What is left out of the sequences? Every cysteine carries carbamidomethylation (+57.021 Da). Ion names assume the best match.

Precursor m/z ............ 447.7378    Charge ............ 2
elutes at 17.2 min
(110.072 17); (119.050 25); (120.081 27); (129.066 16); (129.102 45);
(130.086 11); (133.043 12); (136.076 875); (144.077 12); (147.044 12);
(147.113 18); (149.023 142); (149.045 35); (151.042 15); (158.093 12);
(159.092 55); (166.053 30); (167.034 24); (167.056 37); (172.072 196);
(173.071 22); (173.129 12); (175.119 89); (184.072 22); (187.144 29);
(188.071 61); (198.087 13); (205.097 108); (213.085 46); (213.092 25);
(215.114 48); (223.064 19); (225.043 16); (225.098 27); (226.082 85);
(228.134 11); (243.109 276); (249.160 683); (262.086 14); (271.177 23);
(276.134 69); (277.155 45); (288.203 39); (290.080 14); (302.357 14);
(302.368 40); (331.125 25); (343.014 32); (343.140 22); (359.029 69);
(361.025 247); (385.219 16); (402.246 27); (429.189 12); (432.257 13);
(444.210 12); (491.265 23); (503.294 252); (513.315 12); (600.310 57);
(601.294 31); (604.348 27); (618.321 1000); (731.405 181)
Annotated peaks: 175.119 (y1 +R), 288.203 (y2 +I), 402.246 (y3 +N), 503.294 (y4 +T), 618.321 (y5 +D), 731.405 (y6 +I), 277.155 (b2 +YI), 158.093 (y1-NH3), 271.177 (y2-NH3), 385.219 (y3-NH3), 600.310 (y5-H2O), 601.294 (y5-NH3), 249.160 (a2), 228.134 (internal NI), 331.125 (internal DTN), 444.210 (internal IDTN), 136.076 (immonium Y)
Proposed sequence: YIDTNIR (almost certain)
Modified residues: none
Chemical formula: C39H63N11O13
Calculated monoisotopic mass: 893.4607 Da
Error: +0.4 ppm

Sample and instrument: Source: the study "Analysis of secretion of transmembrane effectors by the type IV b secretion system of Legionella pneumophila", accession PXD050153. Organism: Legionella pneumophila. Digested with trypsin. Spectra were acquired by HCD fragmentation; the instrument was Q Exactive.